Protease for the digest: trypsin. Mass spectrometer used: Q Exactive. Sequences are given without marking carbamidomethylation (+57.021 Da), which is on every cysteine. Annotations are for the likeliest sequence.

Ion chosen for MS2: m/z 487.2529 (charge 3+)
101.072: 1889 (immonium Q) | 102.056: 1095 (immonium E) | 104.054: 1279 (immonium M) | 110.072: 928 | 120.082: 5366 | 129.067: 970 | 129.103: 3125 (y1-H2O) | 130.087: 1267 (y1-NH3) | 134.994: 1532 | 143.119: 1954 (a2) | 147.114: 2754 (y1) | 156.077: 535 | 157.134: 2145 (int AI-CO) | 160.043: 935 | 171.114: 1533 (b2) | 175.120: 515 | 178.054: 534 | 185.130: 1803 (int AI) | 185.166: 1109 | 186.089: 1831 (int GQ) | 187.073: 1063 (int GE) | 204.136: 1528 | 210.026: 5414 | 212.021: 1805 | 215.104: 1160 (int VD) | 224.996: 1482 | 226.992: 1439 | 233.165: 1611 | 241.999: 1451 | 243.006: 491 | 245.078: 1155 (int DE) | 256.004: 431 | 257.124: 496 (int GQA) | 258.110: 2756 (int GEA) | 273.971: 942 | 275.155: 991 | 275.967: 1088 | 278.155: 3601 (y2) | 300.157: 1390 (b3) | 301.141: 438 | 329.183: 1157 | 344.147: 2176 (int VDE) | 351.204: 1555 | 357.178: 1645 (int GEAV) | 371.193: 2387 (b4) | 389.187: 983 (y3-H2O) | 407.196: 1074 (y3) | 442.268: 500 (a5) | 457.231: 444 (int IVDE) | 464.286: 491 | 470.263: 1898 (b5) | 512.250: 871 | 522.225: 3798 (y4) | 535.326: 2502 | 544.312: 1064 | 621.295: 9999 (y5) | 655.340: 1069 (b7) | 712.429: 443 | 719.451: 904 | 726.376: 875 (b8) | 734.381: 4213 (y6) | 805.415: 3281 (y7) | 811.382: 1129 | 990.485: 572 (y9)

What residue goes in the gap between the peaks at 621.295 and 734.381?
The difference is 113.086, which corresponds to leucine or isoleucine (L/I), residue mass 113.084.

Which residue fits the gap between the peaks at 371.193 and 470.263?
Between the peaks lies a gap of 99.070, matching valine (V), for which the residue mass is 99.068.

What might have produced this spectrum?
IGEAVGQAIVDEMK [99%]

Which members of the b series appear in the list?
b2, b3, b4, b5, b7 and b8.

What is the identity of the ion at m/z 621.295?
Peak at m/z 621.295, assigned y5: the last 5 residues (VDEMK), charge 1+.

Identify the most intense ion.
The peak at m/z 621.295 is y5: the last 5 residues (VDEMK), charge 1+.

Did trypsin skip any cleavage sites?
There are none.